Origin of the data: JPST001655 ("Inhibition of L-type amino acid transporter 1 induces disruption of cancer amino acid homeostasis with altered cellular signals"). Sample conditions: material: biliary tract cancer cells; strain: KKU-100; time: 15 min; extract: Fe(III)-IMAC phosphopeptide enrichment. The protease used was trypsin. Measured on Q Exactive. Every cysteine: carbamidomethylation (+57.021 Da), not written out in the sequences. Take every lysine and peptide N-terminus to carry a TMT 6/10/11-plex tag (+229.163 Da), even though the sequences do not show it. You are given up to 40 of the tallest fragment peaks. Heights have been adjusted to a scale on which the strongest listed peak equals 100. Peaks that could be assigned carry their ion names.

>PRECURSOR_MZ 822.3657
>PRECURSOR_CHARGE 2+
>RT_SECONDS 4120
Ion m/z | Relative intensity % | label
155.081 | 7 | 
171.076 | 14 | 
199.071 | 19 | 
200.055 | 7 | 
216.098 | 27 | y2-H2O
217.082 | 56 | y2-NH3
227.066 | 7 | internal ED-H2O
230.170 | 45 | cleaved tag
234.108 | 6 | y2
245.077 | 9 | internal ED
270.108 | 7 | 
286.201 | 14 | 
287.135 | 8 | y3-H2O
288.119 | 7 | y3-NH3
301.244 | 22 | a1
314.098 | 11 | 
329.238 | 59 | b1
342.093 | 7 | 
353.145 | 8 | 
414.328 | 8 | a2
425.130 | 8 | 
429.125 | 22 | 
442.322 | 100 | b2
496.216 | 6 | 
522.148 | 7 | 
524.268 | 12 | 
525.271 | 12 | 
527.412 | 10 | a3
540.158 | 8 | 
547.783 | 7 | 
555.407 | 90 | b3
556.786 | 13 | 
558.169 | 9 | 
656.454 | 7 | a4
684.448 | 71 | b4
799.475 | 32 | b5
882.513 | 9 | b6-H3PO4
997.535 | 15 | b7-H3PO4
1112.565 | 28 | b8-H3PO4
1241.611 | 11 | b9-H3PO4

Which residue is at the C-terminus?
T, that is, threonine.

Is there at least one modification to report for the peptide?
Yes. Modification list: phosphorylation on T6.

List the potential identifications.
VLIEDT[+79.9663]DDEANT
Probability correct: 0.99

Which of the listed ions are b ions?
b1, b2, b3, b4 and b5.

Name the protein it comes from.
Solute carrier family 53 member 1 (XPR1, Q9UBH6), residues 685 to 696.